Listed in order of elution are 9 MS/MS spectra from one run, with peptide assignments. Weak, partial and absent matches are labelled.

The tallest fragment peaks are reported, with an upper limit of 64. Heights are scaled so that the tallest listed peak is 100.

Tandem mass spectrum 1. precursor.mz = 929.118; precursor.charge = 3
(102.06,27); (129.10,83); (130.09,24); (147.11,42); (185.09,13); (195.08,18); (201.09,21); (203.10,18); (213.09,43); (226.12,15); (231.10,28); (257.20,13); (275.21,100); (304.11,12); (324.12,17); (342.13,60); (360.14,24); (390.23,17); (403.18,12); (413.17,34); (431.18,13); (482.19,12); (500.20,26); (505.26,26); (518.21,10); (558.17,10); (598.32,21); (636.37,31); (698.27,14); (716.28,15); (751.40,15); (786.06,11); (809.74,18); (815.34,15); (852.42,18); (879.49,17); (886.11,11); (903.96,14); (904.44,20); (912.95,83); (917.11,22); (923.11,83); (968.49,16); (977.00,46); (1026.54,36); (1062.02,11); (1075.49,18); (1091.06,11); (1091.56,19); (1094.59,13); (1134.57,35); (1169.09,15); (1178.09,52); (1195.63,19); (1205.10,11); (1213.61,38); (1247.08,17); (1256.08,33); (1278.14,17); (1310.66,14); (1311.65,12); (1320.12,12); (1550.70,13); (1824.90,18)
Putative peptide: ETEASSEVKPTSTQDTSQKDFVDKK (99%)
Modified residues: none | Cleavages seen: 18 of 24 | Order not fixed by the main ion series: P10-Q14, S17-Q18, F21-V22
Explained peaks: y2 275.21 | y1-18 129.10 | precursor-18^3+ 923.11 | y16^2+ 912.95 | b3-18 342.13 | y21^2+ 1178.09 | y17^2+ 977.00 | b2-18 213.09 | y1 147.11 | y22^2+ 1213.61 | y18^2+ 1026.54 | y20^2+ 1134.57 | b4-18 413.17 | b23^2+ 1256.08 | y5 636.37 | b2 231.10 | a1 102.06 | b5-18 500.20 | b3 360.14 | y1-17 130.09 | y10^2+ 598.32 | EA internal 201.09 | y16-17^2+ 904.44 | y10 1195.63 | y19^2+ 13C 1091.56 | a2 203.10 | y23^3+ 852.42 | y16 1824.90 | b20^2+ 1075.49 | y7 879.49 | b23-18^2+ 1247.08 | y23^2+ 1278.14 | y3 390.23 | y17-17^2+ 968.49 | y6 751.40 | b8-18 815.34 | b7-18 716.28 | y21-18^2+ 1169.09 | y16-18^2+ 903.96 | y11 1310.66 | y9 1094.59 | y2-18 257.20 | b4 431.18 | SSE internal 304.11 | b24^2+ 1320.12 | a4 403.18 | y22-17^2+ 1205.10 | y24^3+ 886.11 | y19^2+ 1091.06 | b5 518.21

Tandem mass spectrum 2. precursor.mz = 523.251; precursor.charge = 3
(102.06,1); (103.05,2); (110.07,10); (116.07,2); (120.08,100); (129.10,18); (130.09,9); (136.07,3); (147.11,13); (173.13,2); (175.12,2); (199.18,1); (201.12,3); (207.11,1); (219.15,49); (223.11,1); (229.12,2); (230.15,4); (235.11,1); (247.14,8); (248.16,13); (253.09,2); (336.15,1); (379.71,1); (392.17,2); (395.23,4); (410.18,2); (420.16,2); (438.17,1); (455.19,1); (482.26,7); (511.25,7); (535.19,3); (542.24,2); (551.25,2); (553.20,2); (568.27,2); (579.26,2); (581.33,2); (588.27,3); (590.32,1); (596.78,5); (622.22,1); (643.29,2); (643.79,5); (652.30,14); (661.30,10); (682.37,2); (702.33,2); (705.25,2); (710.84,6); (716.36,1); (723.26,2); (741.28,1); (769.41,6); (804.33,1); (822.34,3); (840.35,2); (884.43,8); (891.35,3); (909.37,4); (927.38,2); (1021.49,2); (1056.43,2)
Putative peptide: FVEGNHDSTVSFTK (99%)
Modified residues: none | Cleavages seen: 13 of 13 | Order not fixed by the main ion series: none
Explained peaks: imm. F 120.08 | a2 219.15 | y1-18 129.10 | y12-18^2+ 652.30 | y1 147.11 | y2 248.16 | y12^2+ 661.30 | imm. H 110.07 | y1-17 130.09 | y8 884.43 | b2 247.14 | y4 482.26 | y9^2+ 511.25 | y7 769.41 | y13^2+ 710.84 | y11^2+ 596.78 | y3 395.23 | y2-18 230.15 | TV internal 201.12 | y11-17^2+ 588.27 | y9 1021.49 | y5 581.33 | y10^2+ 568.27 | HD internal 253.09 | y2-17^2+ 116.07 | VE internal 229.12 | TV-28 internal 173.13 | y6 682.37 | EGNH internal 438.17 | imm. E 102.06 | SF internal 235.11 | SF-28 internal 207.11 | SFT internal 336.15

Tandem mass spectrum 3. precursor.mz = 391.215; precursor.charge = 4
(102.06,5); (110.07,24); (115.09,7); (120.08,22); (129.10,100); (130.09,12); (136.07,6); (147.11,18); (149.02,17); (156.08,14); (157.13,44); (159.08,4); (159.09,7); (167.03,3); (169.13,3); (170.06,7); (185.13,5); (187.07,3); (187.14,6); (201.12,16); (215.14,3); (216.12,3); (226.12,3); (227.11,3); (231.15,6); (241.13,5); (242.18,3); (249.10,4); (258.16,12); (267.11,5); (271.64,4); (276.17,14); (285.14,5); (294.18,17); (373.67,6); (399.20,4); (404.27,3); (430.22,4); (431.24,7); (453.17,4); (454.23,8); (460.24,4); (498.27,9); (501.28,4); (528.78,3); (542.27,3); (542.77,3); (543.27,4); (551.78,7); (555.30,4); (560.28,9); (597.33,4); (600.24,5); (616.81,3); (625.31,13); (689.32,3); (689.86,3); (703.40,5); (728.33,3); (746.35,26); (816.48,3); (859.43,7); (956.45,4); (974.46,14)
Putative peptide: DIM[+15.9949]IEQLDKTLAR (35%)
Explained peaks: b6 746.35 | a2 201.12 | b8 974.46 | b7 859.43 | b9^2+ 551.78 | imm. E 102.06 | b8-18 956.45 | b9-17^2+ 543.27 | b9-18^2+ 542.77 | b6-18 728.33

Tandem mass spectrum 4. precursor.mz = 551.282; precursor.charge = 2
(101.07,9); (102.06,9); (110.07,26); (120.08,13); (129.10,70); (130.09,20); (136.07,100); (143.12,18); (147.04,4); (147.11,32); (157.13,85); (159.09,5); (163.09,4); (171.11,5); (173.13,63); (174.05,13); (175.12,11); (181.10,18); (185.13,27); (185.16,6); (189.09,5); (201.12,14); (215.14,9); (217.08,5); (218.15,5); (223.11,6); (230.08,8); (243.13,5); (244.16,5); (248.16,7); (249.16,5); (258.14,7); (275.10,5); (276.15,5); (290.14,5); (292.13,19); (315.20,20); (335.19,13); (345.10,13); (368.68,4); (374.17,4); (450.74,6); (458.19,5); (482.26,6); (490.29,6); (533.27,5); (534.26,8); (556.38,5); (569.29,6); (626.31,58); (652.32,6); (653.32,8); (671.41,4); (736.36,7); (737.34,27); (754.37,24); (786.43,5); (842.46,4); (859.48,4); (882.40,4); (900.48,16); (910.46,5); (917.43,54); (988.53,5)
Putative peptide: AIYQGSFSTK (99%)
Modified residues: none | Cleavages seen: 8 of 9 | Order not fixed by the main ion series: A1-I2
Explained peaks: imm. Y 136.07 | a2 157.13 | y1-18 129.10 | y6 626.31 | y8 917.43 | y1 147.11 | b2 185.13 | y7-17 737.34 | y7 754.37 | y1-17 130.09 | YQ internal 292.13 | imm. F 120.08 | y3 335.19 | imm. Q 101.07 | y2 248.16 | y7-18 736.36 | y5 569.29 | y4 482.26 | b5 533.27 | ST internal 189.09 | y7-18^2+ 368.68

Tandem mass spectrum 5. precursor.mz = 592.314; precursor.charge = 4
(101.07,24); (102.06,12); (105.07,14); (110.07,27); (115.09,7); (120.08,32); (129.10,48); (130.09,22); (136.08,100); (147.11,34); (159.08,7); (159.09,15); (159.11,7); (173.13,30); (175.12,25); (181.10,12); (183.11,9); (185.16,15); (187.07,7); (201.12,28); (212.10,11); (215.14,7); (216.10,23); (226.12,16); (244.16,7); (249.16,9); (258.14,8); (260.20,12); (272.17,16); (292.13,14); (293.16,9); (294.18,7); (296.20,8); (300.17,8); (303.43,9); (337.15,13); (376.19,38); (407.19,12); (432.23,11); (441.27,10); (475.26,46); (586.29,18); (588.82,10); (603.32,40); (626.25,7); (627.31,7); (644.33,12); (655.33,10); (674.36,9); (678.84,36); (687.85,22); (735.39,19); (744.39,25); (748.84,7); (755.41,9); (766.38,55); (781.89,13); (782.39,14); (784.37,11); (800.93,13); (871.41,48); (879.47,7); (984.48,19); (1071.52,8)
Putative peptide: WLQHKPGQSPQSLIYQVSNR (90%)
Modified residues: none | Cleavages seen: 9 of 19 | Order not fixed by the main ion series: W1-L2, Q3-Q11, S18-N19
Explained peaks: imm. Y 136.08 | y6 766.38 | y4 475.26 | y5 603.32 | y3 376.19 | b12-18^2+ 678.84 | SL-28 internal 173.13 | SL internal 201.12 | imm. H 110.07 | y1 175.12 | b13^2+ 744.39 | imm. Q 101.07 | QS internal 216.10 | b12^2+ 687.85 | b13-18^2+ 735.39 | y5-17 586.29 | PQ internal 226.12 | a2 272.17 | imm. W 159.09 | YQ internal 292.13 | b14^2+ 800.93 | b11^2+ 644.33 | y5-18^2+ 293.16 | SL-18 internal 183.11 | b2 300.17 | y7 879.47

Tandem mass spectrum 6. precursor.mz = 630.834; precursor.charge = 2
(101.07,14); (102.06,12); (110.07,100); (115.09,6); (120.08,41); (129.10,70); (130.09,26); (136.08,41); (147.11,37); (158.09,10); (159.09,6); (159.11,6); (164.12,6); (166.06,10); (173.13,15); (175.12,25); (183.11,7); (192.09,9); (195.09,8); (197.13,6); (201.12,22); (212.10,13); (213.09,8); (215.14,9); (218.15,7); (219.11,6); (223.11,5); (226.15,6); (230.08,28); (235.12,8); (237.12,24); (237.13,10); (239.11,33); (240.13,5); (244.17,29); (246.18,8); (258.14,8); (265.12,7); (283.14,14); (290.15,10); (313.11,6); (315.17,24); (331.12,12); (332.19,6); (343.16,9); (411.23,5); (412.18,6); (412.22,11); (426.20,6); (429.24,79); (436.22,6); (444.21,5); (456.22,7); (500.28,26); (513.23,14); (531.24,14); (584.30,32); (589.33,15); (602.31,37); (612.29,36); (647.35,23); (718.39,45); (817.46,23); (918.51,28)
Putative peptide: GGDITVAFAPNAK (99%)
Modified residues: none | Cleavages seen: 10 of 12 | Order not fixed by the main ion series: G1-D3
Explained peaks: y4 429.24 | y1-18 129.10 | y7 718.39 | imm. F 120.08 | y1 147.11 | y9 918.51 | b3 230.08 | y1-17 130.09 | y5 500.28 | y3-17 315.17 | y6 647.35 | y8 817.46 | y2-17 201.12 | APN internal 283.14 | PN internal 212.10 | y4-17 412.22 | b4 343.16 | IT internal 215.14 | y2 218.15 | y3 332.19 | IT-18 internal 197.13 | b5-18 426.20 | AF internal 219.11 | b5 444.21 | y4-18 411.23

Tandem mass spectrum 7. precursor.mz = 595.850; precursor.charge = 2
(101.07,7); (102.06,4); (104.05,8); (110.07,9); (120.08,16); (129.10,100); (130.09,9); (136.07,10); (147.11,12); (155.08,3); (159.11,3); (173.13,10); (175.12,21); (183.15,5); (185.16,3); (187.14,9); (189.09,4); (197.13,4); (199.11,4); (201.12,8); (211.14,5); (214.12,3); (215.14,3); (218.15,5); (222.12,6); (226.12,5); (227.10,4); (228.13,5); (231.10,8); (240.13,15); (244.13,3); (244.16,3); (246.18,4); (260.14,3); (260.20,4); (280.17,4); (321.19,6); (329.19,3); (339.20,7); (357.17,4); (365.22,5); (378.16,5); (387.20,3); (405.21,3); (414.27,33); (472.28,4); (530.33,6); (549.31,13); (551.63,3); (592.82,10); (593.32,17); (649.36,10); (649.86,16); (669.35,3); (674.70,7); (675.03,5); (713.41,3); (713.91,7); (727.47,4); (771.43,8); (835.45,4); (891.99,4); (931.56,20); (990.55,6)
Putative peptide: MKGFSLLPGLK (99%)
Modified residues: none | Cleavages seen: 6 of 10 | Order not fixed by the main ion series: G3-F4, S5-L7, P8-G9
Explained peaks: y1-18 129.10 | y4 414.27 | y9 931.56 | imm. F 120.08 | y1 147.11 | y1-17 130.09 | imm. M 104.05 | y10^2+ 530.33 | y7 727.47 | y2 260.20 | GFSL internal 405.21 | b2 260.14

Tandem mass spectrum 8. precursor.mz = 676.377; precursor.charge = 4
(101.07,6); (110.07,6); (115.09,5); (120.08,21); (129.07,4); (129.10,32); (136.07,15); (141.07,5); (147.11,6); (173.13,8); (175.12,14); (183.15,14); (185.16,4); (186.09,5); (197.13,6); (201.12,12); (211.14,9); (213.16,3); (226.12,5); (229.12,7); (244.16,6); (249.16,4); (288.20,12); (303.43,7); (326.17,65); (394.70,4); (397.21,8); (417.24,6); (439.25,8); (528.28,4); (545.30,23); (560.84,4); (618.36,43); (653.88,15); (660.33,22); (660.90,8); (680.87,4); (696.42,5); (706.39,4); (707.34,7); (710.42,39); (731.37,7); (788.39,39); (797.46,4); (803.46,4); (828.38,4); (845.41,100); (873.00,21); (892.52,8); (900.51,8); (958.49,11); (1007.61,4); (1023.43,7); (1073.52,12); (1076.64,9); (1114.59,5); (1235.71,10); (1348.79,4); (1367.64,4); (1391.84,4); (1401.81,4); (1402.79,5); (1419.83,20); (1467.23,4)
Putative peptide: TNKPSRLPILDIAPLDIGGADQEIR (99%)
Modified residues: none | Cleavages seen: 17 of 24 | Order not fixed by the main ion series: T1-S5, R6-L7, P8-I9, P14-L15
Explained peaks: y8 845.41 | PLD internal 326.17 | b11^2+ 618.36 | b13^2+ 710.42 | y7 788.39 | y4 545.30 | y5 660.33 | b16^2+ 873.00 | b13 1419.83 | y1 175.12 | LP-28 internal 183.15 | y10 1073.52 | LD-28 internal 201.12 | y2 288.20 | y9 958.49 | b11 1235.71 | LP internal 211.14 | DIAP internal 397.21 | PILD internal 439.25 | y6 731.37 | LD internal 229.12 | y3 417.24 | imm. Q 101.07 | GGA internal 186.09 | b13-17 1402.79 | b5 528.28 | b13-18 1401.81 | y7^2+ 394.70 | a13 1391.84 | b7 797.46 | b9 1007.61 | GA internal 129.07 | y8-17 828.38 | b12 1348.79 | b10^2+ 560.84

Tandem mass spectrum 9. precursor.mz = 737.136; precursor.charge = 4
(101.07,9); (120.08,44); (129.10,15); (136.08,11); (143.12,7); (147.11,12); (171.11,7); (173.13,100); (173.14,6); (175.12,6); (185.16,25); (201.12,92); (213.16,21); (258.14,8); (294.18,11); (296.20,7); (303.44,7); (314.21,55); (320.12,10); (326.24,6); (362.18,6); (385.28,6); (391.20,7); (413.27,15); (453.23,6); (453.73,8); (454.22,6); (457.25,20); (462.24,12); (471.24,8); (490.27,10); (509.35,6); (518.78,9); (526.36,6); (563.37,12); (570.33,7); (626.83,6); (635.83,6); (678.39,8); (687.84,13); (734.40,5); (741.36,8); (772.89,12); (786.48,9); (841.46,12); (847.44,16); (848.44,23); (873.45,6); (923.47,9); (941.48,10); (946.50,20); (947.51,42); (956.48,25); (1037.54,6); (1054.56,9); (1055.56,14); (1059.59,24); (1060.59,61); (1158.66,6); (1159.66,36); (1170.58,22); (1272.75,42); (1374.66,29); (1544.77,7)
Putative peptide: QNIRDNISLFSLGIGFDVDYDFLKR (99%)
Modified residues: none | Cleavages seen: 12 of 24 | Order not fixed by the main ion series: Q1-N6, I7-S8, F10-L12, G13-I14, G15-F16, F22-K24
Explained peaks: imm. F 120.08 | y11 1374.66 | y7 956.48 | y9 1170.58 | y8 1055.56 | y11^2+ 687.84 | y6 841.46 | y4 563.37 | y13^2+ 772.89 | b8-18^2+ 462.24 | imm. Y 136.08 | GFD internal 320.12 | b8 941.48 | b8-18 923.47 | b9-18^2+ 518.78 | a1 101.07 | b9 1054.56 | y5 678.39 | b8^2+ 471.24 | b6 741.36 | SLG internal 258.14 | y13 1544.77 | b9-17 1037.54 | y1 175.12 | b11-18^2+ 635.83 | b6-18^2+ 362.18
Further peaks fit a co-eluting peptide: TVLVLVNYIYFK/2 at m/z 736.43, with y1 147.11 | b2 201.12 | y2 294.18 | b3 314.21 | b4 413.27 | y3 457.25 | b5 526.36 | y4 570.33 | y6 847.44 | y7 946.50 | y8 1059.59 | y9 1158.66

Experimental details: The proteins had been digested by trypsin. Which instrument? Q Exactive HF-X.